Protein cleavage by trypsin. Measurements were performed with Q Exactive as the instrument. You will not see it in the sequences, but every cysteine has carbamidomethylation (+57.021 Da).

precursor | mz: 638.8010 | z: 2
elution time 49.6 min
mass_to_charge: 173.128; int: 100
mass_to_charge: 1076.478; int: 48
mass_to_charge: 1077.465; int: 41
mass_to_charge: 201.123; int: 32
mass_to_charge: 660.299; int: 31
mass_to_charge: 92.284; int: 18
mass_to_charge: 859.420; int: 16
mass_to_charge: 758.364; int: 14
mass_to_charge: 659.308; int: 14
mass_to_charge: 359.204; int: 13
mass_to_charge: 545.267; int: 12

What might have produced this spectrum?
SIGCTVNGESPR
Probability correct: 99%
Alternatives: none

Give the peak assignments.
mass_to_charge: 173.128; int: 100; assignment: a2
mass_to_charge: 1076.478; int: 48; assignment: y10
mass_to_charge: 1077.465; int: 41; assignment: ?
mass_to_charge: 201.123; int: 32; assignment: b2
mass_to_charge: 660.299; int: 31; assignment: ?
mass_to_charge: 92.284; int: 18; assignment: ?
mass_to_charge: 859.420; int: 16; assignment: y8
mass_to_charge: 758.364; int: 14; assignment: ?
mass_to_charge: 659.308; int: 14; assignment: y6
mass_to_charge: 359.204; int: 13; assignment: y3
mass_to_charge: 545.267; int: 12; assignment: y5

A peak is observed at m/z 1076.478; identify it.
m/z: 1076.478 | Ion: y10 | Description: the last 10 residues (GCTVNGESPR), charge 1+

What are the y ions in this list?
y3, y5, y6, y8 and y10.

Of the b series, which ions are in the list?
b2.

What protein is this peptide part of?
RL12, ribosomal protein 11 60S large ribosomal subunit (RL12, B8BTS3, Thalassiosira pseudonana), residues 137 to 148; it is shared, with other genes numbering 1.